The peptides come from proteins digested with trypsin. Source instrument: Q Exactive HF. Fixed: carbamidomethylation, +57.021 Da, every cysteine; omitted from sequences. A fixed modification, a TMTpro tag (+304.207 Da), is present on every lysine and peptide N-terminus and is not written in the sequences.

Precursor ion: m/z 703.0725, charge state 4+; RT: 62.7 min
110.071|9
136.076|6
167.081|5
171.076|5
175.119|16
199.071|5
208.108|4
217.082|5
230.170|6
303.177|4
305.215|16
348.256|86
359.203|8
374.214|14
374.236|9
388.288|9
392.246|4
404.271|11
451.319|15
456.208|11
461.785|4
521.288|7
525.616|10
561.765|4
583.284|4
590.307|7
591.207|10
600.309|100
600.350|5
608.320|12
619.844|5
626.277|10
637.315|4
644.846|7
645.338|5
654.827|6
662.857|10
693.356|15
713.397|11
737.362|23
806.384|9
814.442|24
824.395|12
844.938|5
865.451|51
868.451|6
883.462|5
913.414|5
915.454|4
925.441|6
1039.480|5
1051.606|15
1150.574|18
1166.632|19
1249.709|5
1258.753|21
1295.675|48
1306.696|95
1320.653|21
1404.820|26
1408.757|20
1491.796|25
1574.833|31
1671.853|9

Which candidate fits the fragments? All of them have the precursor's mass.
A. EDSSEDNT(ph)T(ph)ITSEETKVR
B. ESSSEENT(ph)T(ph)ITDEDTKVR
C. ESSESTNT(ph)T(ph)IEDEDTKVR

It is C, ESSESTNT(ph)T(ph)IEDEDTKVR. Compare the matched b and y ions: 2 for A, 8 for B and 13 for C.

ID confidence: 85%
Close rivals: ESSEST(ph)NTT(ph)IEDEDTKVR 5%
Identified fragments (first sequence): 175.119 (y1); 305.215 (intact tag); 404.271 (y4++); 461.785 (y5++); 521.288 (b2); 590.307 (b3-H2O); 608.320 (b3); 737.362 (b4); 806.384 (b5-H2O); 824.395 (b5); 925.441 (b6); 1039.480 (b7); 1051.606 (y6); 1166.632 (y7); 1295.675 (y8); 1408.757 (y9); 1491.796 (y10-H3PO4)